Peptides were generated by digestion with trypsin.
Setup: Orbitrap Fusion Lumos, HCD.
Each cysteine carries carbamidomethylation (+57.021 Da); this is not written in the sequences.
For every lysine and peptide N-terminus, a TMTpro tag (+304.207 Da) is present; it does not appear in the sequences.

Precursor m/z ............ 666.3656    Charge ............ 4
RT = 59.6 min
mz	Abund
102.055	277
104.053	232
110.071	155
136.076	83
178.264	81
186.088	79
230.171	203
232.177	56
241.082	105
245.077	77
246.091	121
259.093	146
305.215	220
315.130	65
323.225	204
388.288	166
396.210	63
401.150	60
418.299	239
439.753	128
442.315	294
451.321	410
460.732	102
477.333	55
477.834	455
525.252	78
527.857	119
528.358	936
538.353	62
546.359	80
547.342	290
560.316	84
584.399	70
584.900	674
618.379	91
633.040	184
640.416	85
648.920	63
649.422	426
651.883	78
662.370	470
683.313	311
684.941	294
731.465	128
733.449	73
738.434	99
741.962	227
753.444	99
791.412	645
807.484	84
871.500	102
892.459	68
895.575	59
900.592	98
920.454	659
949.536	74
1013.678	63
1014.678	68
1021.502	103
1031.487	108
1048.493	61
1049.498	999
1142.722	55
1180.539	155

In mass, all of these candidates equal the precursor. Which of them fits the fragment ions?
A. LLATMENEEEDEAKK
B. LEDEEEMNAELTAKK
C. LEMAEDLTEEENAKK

The peptide is LEDEEEMNAELTAKK (B). Match counts for b and y ions: 4 for A, 16 for B and 6 for C.

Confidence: very strong
Ions assigned: 102.055 immonium E, 104.053 immonium M, 186.088 internal-NA, 241.082 internal-EE-H2O, 245.077 internal-ED, 246.091 internal-MN, 259.093 internal-EE, 305.215 intact tag, 315.130 internal-NAE, 418.299 b1, 442.315 y2(2+), 451.321 y1, 477.834 y3(2+), 528.358 y4(2+), 547.342 b2, 584.900 y5(2+), 640.416 y6-H2O(2+), 649.422 y6(2+), 662.370 b3, 684.941 y7(2+), 733.449 y8-NH3(2+), 741.962 y8(2+), 791.412 b4, 807.484 y9(2+), 892.459 a5, 920.454 b5, 1021.502 a6, 1031.487 b6-H2O, 1049.498 b6, 1180.539 b7